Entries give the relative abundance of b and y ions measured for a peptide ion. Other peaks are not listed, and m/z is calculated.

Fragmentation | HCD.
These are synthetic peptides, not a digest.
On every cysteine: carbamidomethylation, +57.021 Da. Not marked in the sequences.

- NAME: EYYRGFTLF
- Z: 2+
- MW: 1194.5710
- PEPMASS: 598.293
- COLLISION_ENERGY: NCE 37
# mass|Intensity|label
166.086|100.0|y1
279.170|25.7|y2
293.113|6.1|b2
612.278|10.4|b4
669.299|5.6|b5
740.409|4.6|y6
816.367|16.8|b6
903.472|24.9|y7
917.415|59.4|b7
1030.499|16.3|b8
1066.536|4.9|y8
END

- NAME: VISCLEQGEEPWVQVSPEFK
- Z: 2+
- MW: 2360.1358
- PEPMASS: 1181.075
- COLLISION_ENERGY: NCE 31
# mass|Intensity|label
147.113|3.5|y1
213.160|20.8|b2
294.181|43.8|y2
300.192|8.2|b3
423.224|3.6|y3
460.222|19.6|b4
520.277|83.4|y4
573.307|10.3|b5
607.309|100.0|y5
702.349|11.4|b6
706.377|32.5|y6
830.404|10.6|y14++
830.408|10.6|b7
834.436|54.0|y7
887.429|3.7|b8
933.504|20.4|y8
1016.472|8.6|b9
1119.583|2.2|y9
1145.514|10.0|b10
1216.636|81.2|y10
1345.679|15.6|y11
1474.721|6.4|y12
1531.743|26.5|y13
1659.801|6.0|y14
END

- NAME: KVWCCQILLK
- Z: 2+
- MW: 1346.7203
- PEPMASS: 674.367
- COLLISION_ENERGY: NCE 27
# mass|Intensity|label
147.113|35.5|y1
228.171|23.4|b2
260.197|38.9|y2
373.281|19.8|y3
414.250|12.3|b3
431.689|10.0|b6++
467.746|2.0|y7++
486.365|5.3|y4
488.231|11.9|b7++
544.773|5.3|b8++
560.786|32.0|y8++
574.281|5.1|b4
601.315|2.8|b9++
610.320|4.3|y9++
614.424|5.1|y5
734.311|3.2|b5
774.454|15.0|y6
862.370|16.2|b6
934.485|34.3|y7
975.454|33.8|b7
1088.538|46.6|b8
1120.564|100.0|y8
1201.622|26.8|b9
1219.633|36.2|y9
END

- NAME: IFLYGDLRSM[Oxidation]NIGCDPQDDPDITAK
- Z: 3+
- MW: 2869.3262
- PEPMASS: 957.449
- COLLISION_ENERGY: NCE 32
# mass|Intensity|label
147.113|16.9|y1
218.150|9.2|y2
261.160|100.0|b2
319.198|24.1|y3
374.244|23.8|b3
432.282|13.9|y4
550.267|17.1|y10++
644.361|65.6|y6
759.388|19.3|y7
874.415|12.8|y8
1002.474|8.7|y9
1081.496|9.4|y19++
1099.527|41.1|y10
1167.521|8.2|y21++
1326.651|7.5|b11
1439.735|5.9|b12
END

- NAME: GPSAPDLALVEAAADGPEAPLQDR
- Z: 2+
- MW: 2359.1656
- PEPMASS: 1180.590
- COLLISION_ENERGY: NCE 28
# mass|Intensity|label
175.119|14.1|y1
242.114|5.6|b3
290.146|8.7|y2
313.151|13.9|b4
418.204|8.2|y3
525.230|8.6|b6
620.302|15.1|y12++
628.341|70.9|y5
638.314|16.3|b7
699.378|19.3|y6
709.352|22.1|b8
822.436|22.4|b9
921.504|32.1|b10
925.474|18.7|y8
982.495|100.0|y9
1024.518|18.9|y20++
1050.547|14.7|b11
1060.037|2.8|y21++
1097.522|34.7|y10
1103.553|6.5|y22++
1121.584|9.4|b12
1168.559|44.0|y11
1192.621|9.6|b13
1239.596|41.3|y12
1263.658|6.7|b14
1310.634|41.9|y13
1378.685|17.2|b15
1435.706|2.9|b16
1439.676|56.7|y14
1538.745|42.5|y15
1651.829|27.6|y16
1722.866|17.1|y17
1732.839|5.5|b19
END

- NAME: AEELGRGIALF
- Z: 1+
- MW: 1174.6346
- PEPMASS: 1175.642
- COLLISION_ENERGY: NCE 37
# mass|Intensity|label
166.086|3.0|y1
201.087|85.6|b2
279.170|4.3|y2
330.130|100.0|b3
443.214|15.9|b4
500.235|10.4|b5
656.336|42.3|b6
676.414|9.8|y6
713.358|12.2|b7
733.436|13.6|y7
826.442|8.0|b8
846.520|43.8|y8
897.479|17.7|b9
975.562|32.3|y9
1010.563|19.1|b10
END

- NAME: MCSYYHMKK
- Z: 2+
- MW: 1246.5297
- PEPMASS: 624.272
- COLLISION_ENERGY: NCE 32
# mass|Intensity|label
147.113|54.9|y1
275.208|25.8|y2
292.078|48.7|b2
379.110|16.6|b3
406.248|23.5|y3
543.307|33.4|y4
551.219|27.2|b8++
558.752|62.9|y8++
706.370|24.8|y5
842.296|20.5|b6
869.434|20.5|y6
956.466|100.0|y7
973.336|10.0|b7
1101.431|8.6|b8
1116.496|37.5|y8
END

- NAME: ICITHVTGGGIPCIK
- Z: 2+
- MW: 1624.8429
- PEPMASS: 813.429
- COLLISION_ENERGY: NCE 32
# mass|Intensity|label
147.113|18.4|y1
260.197|19.0|y2
274.122|32.1|b2
420.228|7.4|y3
470.239|8.8|b9++
488.254|8.7|b4
517.280|100.0|y4
620.329|7.1|y12++
625.313|23.7|b5
724.381|27.1|b6
801.429|12.6|y8
825.429|8.1|b7
902.476|53.6|y9
996.493|31.2|b10
1001.545|27.3|y10
1109.577|30.5|b11
1138.604|11.5|y11
1239.651|10.5|y12
END

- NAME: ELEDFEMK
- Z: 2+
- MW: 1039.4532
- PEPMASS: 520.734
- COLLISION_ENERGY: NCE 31
# mass|Intensity|label
147.113|50.5|y1
243.134|13.2|b2
278.153|79.7|y2
407.196|26.8|y3
554.264|57.5|y4
669.291|83.4|y5
798.334|100.0|y6
END